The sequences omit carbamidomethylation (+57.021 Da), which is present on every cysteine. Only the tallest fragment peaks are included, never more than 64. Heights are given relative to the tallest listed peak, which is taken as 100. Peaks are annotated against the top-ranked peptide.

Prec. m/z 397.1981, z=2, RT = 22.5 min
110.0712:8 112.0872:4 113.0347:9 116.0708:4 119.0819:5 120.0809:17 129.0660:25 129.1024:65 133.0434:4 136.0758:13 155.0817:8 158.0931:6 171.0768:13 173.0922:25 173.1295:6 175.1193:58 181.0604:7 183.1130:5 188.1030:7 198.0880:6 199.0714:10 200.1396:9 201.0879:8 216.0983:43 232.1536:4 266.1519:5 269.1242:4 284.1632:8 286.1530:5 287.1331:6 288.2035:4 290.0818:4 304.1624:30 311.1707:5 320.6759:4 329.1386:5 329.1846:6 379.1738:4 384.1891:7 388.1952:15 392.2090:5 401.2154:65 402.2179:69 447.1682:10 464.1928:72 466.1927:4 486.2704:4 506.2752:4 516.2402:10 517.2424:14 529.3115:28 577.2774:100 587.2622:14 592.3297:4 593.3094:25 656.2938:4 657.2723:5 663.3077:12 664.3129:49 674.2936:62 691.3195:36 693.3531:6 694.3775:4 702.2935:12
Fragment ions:
112.0872 → imm R-17
158.0931 → y(1)-17
173.0922 → a(2)
175.1193 → y(1)
201.0879 → b(2)
288.2035 → y(2)
388.1952 → precursor-18^2
506.2752 → y(4)
529.3115 → y(5)-64
593.3094 → y(5)
Rank 1: AESAM(ox)IR (50%)
Measured neutral mass: 792.382 Da

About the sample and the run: The sample was obtained from Danio rerio. Experimental condition: material: gut; genotype: wild type. The peptides come from proteins digested with trypsin. Measured on Orbitrap Exploris 480 (HCD).